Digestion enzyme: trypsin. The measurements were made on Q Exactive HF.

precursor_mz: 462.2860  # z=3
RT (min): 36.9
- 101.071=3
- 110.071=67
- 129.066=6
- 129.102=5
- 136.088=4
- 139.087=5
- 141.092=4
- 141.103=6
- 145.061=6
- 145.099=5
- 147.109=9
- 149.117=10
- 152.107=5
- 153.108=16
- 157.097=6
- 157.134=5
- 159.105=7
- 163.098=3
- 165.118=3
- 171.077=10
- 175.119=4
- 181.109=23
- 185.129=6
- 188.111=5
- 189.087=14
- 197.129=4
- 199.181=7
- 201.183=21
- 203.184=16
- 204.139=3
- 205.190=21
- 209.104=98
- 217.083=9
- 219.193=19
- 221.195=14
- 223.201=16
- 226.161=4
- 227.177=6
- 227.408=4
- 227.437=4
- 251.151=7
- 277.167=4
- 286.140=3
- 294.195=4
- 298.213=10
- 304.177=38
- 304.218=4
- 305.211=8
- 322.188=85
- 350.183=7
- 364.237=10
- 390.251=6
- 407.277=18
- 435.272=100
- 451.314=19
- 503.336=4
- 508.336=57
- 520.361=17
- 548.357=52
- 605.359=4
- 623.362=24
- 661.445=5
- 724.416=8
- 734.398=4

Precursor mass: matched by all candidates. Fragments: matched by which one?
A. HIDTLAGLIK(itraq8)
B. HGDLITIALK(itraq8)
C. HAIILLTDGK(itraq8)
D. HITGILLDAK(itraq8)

Answer C: HAIILLTDGK(itraq8).

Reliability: high, 99%
Peak annotations: [(435.27, "b4"), (209.10, "b2"), (322.19, "b3"), (110.07, "immonium H"), (508.34, "y2"), (548.36, "b5"), (304.18, "b3-H2O"), (623.36, "y3"), (181.11, "a2"), (451.31, "y1"), (407.28, "a4"), (520.36, "a5"), (189.09, "int. TD-CO"), (298.21, "int. AII"), (217.08, "int. TD"), (305.21, "tag ion"), (724.42, "y4"), (199.18, "int. II-CO"), (227.18, "int. II"), (185.13, "int. AI"), (157.13, "int. AI-CO"), (661.45, "b6"), (294.20, "a3"), (605.36, "y3-H2O"), (226.16, "y1++")]